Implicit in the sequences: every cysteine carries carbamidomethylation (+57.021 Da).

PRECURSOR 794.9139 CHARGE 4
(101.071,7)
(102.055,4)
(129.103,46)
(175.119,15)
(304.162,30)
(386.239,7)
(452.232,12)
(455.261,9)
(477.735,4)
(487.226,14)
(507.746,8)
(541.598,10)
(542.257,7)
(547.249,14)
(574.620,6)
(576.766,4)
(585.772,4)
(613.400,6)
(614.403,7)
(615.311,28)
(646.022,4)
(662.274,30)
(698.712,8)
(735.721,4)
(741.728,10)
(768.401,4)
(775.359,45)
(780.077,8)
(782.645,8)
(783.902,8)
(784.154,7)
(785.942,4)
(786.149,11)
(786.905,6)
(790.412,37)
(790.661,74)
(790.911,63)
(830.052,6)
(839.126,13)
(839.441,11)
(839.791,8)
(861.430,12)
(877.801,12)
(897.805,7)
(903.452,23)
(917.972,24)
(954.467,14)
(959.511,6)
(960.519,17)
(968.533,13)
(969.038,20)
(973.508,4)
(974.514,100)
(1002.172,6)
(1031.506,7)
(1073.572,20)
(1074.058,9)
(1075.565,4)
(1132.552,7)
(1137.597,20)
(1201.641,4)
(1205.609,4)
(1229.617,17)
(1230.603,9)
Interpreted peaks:
175.119  y1+ +R
304.162  y2+ +E
547.249  y4+ +NE
662.274  y5+ +D
775.359  y6+ +I
903.452  y7+ +K
452.232  y7++
1031.506  y8+ +Q
1132.552  y9+ +T
1229.617  y10+ +P
615.311  y10++
968.533  y16++
646.022  y16+++
698.712  y18+++ +SA
741.728  y19+++ +E
780.077  y20+++ +D
487.226  b4+
768.401  b7+ +PLA
839.441  b8+ +A
954.467  b9+ +D
477.735  b9++
542.257  b10++ +E
585.772  b11++ +S
541.598  b15+++
861.430  b16++ +V
574.620  b16+++
917.972  b17++ +L
974.514  b18++ +L
1073.572  b20++ +PT
1137.597  b21++ +Q
1201.641  b22++ +K
839.126  b23+++ +I
507.746  y8-NH3++
576.766  b11-H2O++
790.412  precursor-H2O++++
790.661  precursor-NH3++++
455.261  internal-PTQK
101.071  imm. Q
102.055  imm. E
790.911  precursor-NH3++++ 13C
969.038  y16++ 13C
Suggested sequence: SQRDPLAADESAPQRVLLPTQKIDNEER (confidence 99%)
Elemental formula: C133H222N42O48
Calculated mass: 3175.6222 Da
Error: +1.4 ppm
Protein's organism: Homo sapiens
Neutral mass: 3175.626 Da
Stretches of unproven order: S1-D4, P5-A7, P13-R15, N25-E26

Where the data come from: The biological source of the sample is Homo sapiens. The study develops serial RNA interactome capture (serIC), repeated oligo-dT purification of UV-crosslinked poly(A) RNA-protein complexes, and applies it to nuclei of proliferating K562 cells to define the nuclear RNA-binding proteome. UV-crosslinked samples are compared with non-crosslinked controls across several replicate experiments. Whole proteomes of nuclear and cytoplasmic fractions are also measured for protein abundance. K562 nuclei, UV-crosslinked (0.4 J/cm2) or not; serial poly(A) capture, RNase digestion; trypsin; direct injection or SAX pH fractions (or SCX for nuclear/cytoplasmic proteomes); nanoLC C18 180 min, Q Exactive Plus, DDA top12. The sample: strain: K562; material: cytoplasmic fraction; extract: total protein; method: nanoLC-MS/MS Q Exactive Plus, data-dependent. The enzyme used for digestion was trypsin. Acquired with HCD fragmentation.